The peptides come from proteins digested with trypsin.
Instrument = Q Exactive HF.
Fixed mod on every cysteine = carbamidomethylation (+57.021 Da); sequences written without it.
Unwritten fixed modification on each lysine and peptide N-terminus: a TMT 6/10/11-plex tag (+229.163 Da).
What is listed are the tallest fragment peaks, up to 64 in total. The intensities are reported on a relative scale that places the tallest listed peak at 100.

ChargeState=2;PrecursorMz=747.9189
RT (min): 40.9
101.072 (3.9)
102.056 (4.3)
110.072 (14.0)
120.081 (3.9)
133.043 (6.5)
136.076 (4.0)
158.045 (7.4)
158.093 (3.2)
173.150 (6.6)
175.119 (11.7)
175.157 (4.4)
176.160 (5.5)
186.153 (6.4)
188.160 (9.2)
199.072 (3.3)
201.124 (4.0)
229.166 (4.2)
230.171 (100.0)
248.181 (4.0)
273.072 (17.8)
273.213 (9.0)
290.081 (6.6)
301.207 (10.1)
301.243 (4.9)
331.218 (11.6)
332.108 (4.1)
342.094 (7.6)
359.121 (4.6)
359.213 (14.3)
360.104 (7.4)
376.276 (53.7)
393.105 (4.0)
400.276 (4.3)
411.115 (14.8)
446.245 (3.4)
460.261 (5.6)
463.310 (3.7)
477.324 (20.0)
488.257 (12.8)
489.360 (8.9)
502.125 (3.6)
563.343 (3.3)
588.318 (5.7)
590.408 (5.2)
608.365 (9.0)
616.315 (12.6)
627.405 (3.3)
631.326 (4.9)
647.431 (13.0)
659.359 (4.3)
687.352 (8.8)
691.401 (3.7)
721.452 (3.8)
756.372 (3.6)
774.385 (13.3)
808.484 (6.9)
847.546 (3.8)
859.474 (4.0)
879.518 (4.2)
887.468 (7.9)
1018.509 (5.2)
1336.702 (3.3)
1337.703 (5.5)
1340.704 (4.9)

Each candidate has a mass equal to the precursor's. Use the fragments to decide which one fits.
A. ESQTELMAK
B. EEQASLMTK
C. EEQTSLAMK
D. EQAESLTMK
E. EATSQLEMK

B
Count of matched b and y ions: 3 for A, 13 for B, 5 for C, 8 for D and 3 for E.

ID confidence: 99%
Labelled peaks:
ion	m/z
cleaved tag	230.171
y1	376.276
y2	477.324
b1	359.213
b5	774.385
b2	488.257
b3	616.315
a1	331.218
y3	608.365
b4	687.352
b6	887.468
y5	808.484
a3	588.318
a2	460.261
b7	1018.509
a4	659.359
immonium E	102.056
y6	879.518
a6	859.474
immonium Q	101.072
y4	721.452
b5-H2O	756.372